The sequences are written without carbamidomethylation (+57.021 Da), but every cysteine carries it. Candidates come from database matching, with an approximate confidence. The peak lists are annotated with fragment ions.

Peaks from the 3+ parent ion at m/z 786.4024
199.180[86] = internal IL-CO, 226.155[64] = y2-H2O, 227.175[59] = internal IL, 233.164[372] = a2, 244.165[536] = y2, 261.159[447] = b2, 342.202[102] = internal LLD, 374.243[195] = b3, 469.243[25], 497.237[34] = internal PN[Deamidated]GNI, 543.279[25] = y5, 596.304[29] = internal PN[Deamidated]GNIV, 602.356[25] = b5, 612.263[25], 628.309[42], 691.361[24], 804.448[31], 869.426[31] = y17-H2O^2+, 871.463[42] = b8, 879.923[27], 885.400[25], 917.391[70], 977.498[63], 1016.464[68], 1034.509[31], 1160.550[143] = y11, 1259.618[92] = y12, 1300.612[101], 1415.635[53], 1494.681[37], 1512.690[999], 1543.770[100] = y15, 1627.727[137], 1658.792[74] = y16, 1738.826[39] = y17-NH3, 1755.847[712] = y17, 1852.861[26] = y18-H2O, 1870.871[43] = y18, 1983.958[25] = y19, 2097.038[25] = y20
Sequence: FILLDPN[Deamidated]GNIVSSDATRPSDPK
Confidence: 0.95
PTMs: deamidation on N7 | Molecular formula: C103H165N27O36 | Theoretical neutral mass: 2356.1911 Da | Precursor mass error: -2.4 ppm | Share of listed intensity explained: 65% | Backbone bonds with an ion: 11 of 21 | Taxon: Flavobacterium johnsoniae

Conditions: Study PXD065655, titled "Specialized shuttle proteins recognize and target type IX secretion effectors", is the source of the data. Sample organism: Flavobacterium johnsoniae. The digest was prepared with trypsin. Instrument | Q Exactive Plus. Fragment peaks have been charge-reduced to 1+ wherever their charge could be determined.